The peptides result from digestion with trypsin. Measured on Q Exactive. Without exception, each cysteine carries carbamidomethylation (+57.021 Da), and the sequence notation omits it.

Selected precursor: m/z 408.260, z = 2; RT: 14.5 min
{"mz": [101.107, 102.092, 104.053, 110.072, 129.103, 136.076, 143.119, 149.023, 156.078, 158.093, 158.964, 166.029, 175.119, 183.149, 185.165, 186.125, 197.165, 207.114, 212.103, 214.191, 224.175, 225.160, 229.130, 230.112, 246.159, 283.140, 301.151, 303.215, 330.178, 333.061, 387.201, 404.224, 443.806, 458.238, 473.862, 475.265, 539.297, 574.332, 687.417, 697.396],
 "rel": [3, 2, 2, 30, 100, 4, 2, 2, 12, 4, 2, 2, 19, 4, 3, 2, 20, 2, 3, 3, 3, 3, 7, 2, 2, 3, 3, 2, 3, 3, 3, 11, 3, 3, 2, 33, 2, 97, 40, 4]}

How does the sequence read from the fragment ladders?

Precursor neutral mass is 814.505 Da (m/z 408.260, charge state 2+).

y ions in order from the C-terminus, measured from water plus a proton (19.018):
y1 175.119: +156.101 = R
y2 246.159: +71.040 = A
y4 404.224: +158.065 = a gap that may be A + S, or G + T (this step gives no order)
y5 475.265: +71.041 = A
y6 574.332: +99.067 = V
y7 687.417: +113.085 = L/I
Delta mass, final y ion to intact peptide (MH+): 128.10 = K

Sequence with mass gaps: KLVA{158.065}AR. Read L as L or I.

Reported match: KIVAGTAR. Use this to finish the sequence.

GT weighs 158.069, for the gap of 158.065.
The peptide's calculated mass is 814.502 Da.

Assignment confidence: near certain, 99%
Fragment annotation: [(101.107, "a_1"), (158.093, "y_1-NH3"), (175.119, "y_1"), (214.191, "a_2"), (224.175, "b_2-H2O"), (225.160, "b_2-NH3"), (229.130, "y_2-NH3"), (246.159, "y_2"), (301.151, "internal-AGTA"), (330.178, "y_3-NH3"), (387.201, "y_4-NH3"), (404.224, "y_4"), (458.238, "y_5-NH3"), (475.265, "y_5"), (574.332, "y_6"), (687.417, "y_7")]